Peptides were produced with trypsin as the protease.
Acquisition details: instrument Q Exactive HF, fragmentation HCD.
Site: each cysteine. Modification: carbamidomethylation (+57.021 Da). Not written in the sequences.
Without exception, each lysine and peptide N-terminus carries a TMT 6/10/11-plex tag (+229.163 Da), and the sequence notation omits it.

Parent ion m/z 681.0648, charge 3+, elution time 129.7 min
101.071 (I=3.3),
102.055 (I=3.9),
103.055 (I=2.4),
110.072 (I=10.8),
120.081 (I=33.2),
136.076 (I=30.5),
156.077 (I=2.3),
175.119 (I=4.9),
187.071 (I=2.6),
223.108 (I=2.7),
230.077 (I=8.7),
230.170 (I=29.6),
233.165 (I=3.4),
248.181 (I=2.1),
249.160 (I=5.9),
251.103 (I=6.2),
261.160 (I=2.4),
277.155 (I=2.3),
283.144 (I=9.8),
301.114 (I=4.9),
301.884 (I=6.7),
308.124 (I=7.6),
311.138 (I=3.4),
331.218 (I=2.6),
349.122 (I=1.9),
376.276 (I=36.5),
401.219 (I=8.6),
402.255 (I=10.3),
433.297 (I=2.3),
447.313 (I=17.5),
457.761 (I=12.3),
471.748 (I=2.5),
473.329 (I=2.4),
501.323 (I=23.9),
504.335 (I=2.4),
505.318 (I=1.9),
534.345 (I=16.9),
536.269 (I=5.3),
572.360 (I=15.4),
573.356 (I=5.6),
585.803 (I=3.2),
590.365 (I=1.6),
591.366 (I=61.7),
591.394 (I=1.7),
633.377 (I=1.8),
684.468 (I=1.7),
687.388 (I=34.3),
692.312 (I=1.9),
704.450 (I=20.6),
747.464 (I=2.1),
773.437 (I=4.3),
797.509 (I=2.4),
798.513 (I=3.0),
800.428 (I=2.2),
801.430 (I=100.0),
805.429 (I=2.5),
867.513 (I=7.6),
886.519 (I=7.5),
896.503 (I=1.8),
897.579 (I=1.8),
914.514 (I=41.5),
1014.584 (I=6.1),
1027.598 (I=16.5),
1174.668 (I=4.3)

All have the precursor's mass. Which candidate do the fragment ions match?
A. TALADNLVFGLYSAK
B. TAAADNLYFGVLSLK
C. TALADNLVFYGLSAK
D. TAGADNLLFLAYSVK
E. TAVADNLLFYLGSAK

Option E.

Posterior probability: 99%
Matched peaks: imm. F = 120.081 | imm. Y = 136.076 | internal AD = 187.071 | internal DN = 230.077 | tag ion = 230.170 | internal LF-CO = 233.165 | internal YL-CO = 249.160 | internal LF = 261.160 | internal YL = 277.155 | internal FY-CO = 283.144 | internal ADN = 301.114 | internal FY = 311.138 | b1 = 331.218 | y1 = 376.276 | b2 = 402.255 | y2 = 447.313 | a3 = 473.329 | b3 = 501.323 | y3 = 534.345 | b4 = 572.360 | y4-H2O = 573.356 | y4 = 591.366 | b5 = 687.388 | y5 = 704.450 | a6 = 773.437 | b6 = 801.430 | y6 = 867.513 | a7 = 886.519 | b7-H2O = 896.503 | b7 = 914.514 | y7 = 1014.584 | b8 = 1027.598 | b9 = 1174.668